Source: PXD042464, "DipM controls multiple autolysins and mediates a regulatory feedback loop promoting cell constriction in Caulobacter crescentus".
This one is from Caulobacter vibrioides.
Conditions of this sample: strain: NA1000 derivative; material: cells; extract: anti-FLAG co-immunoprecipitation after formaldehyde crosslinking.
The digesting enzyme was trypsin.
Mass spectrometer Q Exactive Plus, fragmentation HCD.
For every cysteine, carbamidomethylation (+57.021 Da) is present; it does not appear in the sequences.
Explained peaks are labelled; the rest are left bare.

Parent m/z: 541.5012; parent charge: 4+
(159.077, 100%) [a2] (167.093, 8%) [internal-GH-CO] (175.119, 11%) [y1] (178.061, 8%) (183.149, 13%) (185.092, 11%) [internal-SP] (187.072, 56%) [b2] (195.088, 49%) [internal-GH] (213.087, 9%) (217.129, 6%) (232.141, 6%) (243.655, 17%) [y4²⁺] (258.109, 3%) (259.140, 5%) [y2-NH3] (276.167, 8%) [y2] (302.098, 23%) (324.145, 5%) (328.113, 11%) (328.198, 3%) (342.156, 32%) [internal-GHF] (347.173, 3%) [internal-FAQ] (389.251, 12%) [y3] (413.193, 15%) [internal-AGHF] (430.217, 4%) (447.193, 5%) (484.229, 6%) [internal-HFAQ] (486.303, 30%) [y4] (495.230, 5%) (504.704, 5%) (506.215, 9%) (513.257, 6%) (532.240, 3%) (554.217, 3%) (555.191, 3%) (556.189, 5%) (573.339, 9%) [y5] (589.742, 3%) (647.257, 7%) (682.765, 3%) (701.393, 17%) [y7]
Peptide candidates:
1. DADAAAGHFAQIAAVGASPITR + an iron(III) ion in place of three protons (+52.911 Da) (site open): 0.40
2. something unlisted: 0.60
Precursor neutral mass: 2161.976 Da